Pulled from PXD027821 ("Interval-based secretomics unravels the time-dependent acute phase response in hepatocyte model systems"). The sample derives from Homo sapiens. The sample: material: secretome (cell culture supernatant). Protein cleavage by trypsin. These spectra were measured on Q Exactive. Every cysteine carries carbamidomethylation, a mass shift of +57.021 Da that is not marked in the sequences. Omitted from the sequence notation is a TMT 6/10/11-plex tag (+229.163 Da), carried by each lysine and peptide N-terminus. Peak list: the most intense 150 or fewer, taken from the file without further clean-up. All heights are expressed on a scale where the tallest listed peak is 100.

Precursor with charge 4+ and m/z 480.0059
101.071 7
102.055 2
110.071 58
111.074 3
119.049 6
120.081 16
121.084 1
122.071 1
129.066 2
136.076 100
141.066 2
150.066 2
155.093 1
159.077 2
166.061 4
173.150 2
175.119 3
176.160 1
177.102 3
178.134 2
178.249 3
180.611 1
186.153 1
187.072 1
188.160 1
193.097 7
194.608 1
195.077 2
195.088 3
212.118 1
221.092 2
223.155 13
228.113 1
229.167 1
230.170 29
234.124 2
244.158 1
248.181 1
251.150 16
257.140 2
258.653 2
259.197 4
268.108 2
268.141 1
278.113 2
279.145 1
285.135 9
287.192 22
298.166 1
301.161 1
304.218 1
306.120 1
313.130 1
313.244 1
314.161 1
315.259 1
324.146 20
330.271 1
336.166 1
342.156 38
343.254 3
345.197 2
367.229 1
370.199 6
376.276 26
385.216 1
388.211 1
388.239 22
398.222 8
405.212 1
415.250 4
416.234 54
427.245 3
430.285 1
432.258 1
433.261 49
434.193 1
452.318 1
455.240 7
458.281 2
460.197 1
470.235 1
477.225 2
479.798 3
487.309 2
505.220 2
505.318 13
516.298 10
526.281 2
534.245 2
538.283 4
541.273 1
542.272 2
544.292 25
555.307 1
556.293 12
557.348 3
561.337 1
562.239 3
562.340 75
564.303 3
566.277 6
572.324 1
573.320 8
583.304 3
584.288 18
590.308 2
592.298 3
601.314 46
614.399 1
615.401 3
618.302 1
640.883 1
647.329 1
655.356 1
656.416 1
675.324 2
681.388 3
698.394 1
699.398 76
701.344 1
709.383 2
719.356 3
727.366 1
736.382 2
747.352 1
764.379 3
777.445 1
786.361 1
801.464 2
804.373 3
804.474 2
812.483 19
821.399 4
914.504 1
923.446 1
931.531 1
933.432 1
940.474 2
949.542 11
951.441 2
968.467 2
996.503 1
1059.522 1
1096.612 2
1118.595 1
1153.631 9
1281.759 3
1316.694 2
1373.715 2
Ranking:
1. GEQGYGFHLHGEK	99%
PTMs: only the fixed ones | Elemental formula: C81[13C]8H131N21[15N]2O24 | Monoisotopic mass: 1915.9946 Da | Organism: Homo sapiens | Residues whose order the peaks leave open: none
Labelled peaks: 101.071 [Q immonium], 102.055 [E immonium], 110.071 [H immonium], 111.074 [H immonium isotope], 120.081 [F immonium], 121.084 [F immonium isotope], 136.076 [Y immonium], 159.077 [internal GE-CO], 187.072 [internal GE], 193.097 [internal GY-CO], 195.088 [internal HG], 221.092 [internal GY], 223.155 [internal HL-CO], 230.170 [tag ion], 244.158 [y2-H2O++], 251.150 [internal HL], 257.140 [internal FH-CO], 259.197 [a1+], 278.113 [internal GYG], 285.135 [internal FH], 287.192 [b1+], 342.156 [internal GFH], 376.276 [y1+], 385.216 [y8+++], 388.211 [internal HLH], 388.239 [a2+], 398.222 [b2-H2O+], 416.234 [b2+], 455.240 [internal GFHL], 487.309 [y2-H2O+], 505.220 [internal YGFH], 505.318 [y2+], 516.298 [a3+], 526.281 [b3-H2O+], 544.292 [b3+], 562.340 [y3+], 573.320 [a4+], 583.304 [b4-H2O+], 584.288 [b4-NH3+], 601.314 [b4+], 681.388 [y4-H2O+], 699.398 [y4+], 736.382 [a5+], 747.352 [b5-NH3+], 764.379 [b5+], 804.373 [b6-NH3+], 812.483 [y5+], 821.399 [b6+], 931.531 [y6-H2O+], 940.474 [a7+], 949.542 [y6+], 951.441 [b7-NH3+], 968.467 [b7+], 1096.612 [y7+], 1153.631 [y8+], 1316.694 [y9+], 1373.715 [y10+]